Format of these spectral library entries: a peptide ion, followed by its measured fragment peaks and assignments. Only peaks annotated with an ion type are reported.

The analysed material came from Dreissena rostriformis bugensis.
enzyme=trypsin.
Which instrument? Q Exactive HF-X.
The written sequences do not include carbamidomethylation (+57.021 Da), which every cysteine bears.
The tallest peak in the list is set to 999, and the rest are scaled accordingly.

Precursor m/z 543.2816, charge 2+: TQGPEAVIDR
101.071 → 148 imm Q
102.055 → 144 imm E
175.119 → 517 y1+
212.104 → 81 b2-H2O+
230.113 → 324 b2+
403.232 → 106 y3+
502.300 → 152 y4+
573.336 → 162 y5+
702.377 → 99 y6+
799.439 → 195 y7+
856.452 → 999 y8+
967.480 → 86 y9-NH3+
Match probability: 99%

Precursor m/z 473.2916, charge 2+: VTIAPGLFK
120.081 → 309 imm F
129.102 → 221 y1-H2O+
130.087 → 64 y1-NH3+
147.113 → 125 y1+
155.082 → 102 internal PG
157.133 → 59 internal IA-CO
171.113 → 25 internal GL
173.128 → 509 a2+
183.113 → 104 b2-H2O+
185.129 → 49 internal IA
187.144 → 203 internal TI-CO
197.128 → 50 internal TI-H2O
201.123 → 301 b2+
215.139 → 107 internal TI
226.118 → 49 internal APG
268.166 → 273 internal PGL
276.171 → 43 y2-H2O+
281.174 → 70 y5++
294.181 → 295 y2+
296.197 → 130 b3-H2O+
339.203 → 91 internal IAPG
407.265 → 72 y3+
415.234 → 135 internal PGLF
464.289 → 93 y4+
561.339 → 999 y5+
632.376 → 466 y6+
745.459 → 247 y7+
846.511 → 116 y8+
Match probability: 99%

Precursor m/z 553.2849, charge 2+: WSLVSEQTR
101.071 → 72 imm Q
102.055 → 59 imm E
158.093 → 42 y1-NH3+
159.092 → 819 imm W
159.113 → 72 internal VS-CO
169.097 → 43 internal VS-H2O
173.129 → 92 internal SL-CO
175.119 → 272 y1+
187.108 → 64 internal VS
201.123 → 68 internal SL
246.125 → 92 a2+
256.108 → 277 b2-H2O+
259.141 → 47 y2-NH3+
274.119 → 230 b2+
276.168 → 64 y2+
369.192 → 270 b3-H2O+
387.200 → 79 b3+
404.226 → 168 y3+
533.266 → 157 y4+
620.299 → 999 y5+
702.346 → 42 b6+
719.368 → 795 y6+
832.450 → 595 y7+
901.470 → 50 y8-H2O+
919.482 → 670 y8+
Match probability: 99%

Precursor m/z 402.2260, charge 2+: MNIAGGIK
104.053 → 999 imm M
129.102 → 765 y1-H2O+
130.086 → 304 y1-NH3+
147.113 → 526 y1+
186.088 → 77 internal AGG
228.134 → 169 internal GGI
229.064 → 176 b2-NH3+
246.091 → 500 b2+
260.196 → 131 y2+
299.171 → 249 internal NIA
317.220 → 94 y3+
374.240 → 536 y4+
445.276 → 835 y5+
469.218 → 93 b5-H2O+
558.362 → 524 y6+
655.377 → 245 y7-NH3+
672.405 → 515 y7+
Match probability: 99%